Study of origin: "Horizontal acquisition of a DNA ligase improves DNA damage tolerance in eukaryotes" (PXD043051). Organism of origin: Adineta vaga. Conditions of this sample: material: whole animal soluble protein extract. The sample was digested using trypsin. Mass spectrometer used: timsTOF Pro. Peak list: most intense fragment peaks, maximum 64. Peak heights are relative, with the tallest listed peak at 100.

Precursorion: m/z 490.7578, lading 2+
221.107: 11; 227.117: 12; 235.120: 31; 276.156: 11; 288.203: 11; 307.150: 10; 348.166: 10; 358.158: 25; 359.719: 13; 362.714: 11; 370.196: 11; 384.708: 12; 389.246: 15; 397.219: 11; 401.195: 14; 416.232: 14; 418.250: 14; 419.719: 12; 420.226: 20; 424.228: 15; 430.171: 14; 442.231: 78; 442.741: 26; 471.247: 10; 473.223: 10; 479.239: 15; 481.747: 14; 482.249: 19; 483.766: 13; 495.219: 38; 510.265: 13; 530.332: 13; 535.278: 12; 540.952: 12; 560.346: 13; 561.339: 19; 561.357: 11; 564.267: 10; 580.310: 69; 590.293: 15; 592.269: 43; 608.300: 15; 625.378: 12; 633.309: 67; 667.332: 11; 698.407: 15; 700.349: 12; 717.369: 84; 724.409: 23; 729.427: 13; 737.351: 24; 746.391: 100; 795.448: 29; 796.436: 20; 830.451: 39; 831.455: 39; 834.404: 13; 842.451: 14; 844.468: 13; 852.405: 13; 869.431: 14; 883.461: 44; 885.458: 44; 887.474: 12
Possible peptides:
- PHIDELEK - 0.98
PTMs: none; Molecular formula: C43H69N11O15; Calculated monoisotopic mass: 979.4975 Da; Bonds covered: 6 of 7; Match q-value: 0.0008; Precursor neutral mass: 979.501 Da; Order not shown by the fragments: D4-E5
Annotated peaks:
ion	m/z
b2	235.120
y2	276.156
y3	389.246
y7²⁺	442.231
internal IDEL	471.247
p-H2O²⁺	481.747
p-NH3²⁺	482.249
internal HIDE	495.219
b5	592.269
y5	633.309
y6	746.391
b7	834.404
y7	883.461